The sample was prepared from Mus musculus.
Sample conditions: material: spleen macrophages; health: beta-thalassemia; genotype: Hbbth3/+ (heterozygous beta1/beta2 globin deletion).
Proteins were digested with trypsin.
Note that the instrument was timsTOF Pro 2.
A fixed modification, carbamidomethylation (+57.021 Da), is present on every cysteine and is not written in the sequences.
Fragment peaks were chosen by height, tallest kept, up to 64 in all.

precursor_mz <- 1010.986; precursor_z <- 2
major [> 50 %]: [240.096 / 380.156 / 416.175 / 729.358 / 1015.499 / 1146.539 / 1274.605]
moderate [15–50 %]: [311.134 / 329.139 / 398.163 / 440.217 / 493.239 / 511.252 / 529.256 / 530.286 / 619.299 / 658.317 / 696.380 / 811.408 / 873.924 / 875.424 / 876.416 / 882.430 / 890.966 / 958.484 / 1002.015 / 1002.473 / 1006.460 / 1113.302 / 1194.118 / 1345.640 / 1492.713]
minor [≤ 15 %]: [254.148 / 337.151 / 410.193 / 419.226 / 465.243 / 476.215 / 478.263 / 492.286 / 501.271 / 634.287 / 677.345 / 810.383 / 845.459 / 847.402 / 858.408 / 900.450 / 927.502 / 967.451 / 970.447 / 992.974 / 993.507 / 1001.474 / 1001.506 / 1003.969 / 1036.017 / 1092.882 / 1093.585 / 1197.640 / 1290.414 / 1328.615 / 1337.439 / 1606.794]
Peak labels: y9 1015.50, y10 1146.54, y11 1274.61, b4 416.18, b7-H2O 729.36, b2-H2O 240.10, y12 1345.64, y13 1492.71, y6 696.38, b5 529.26, b6-H2O 658.32, b8 875.42, b4-H2O 398.16, y16^2+ 882.43, y7 811.41, b5-H2O 511.25, p-NH3^2+ 1002.47, b9 1006.46, y8 958.48, b3-H2O 311.13, y16-NH3^2+ 873.92, y12-NH3 1328.62, y4 492.29, b8-NH3 858.41, internal ASLF 419.23
Assignment: EQASLFAQMGFDGFFLGR (high)
Chemical formula: C93H133N23O26S | Theoretical neutral mass: 2019.9513 Da | Bond coverage: 11 of 17 | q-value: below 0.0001 | Source protein: Lysosomal alpha-mannosidase (Man2b1, O09159) | Location: 203-220 | Organism: Mus musculus | Order taken from the database: E1-Q2, A3-S4, G13-F14, F15-R18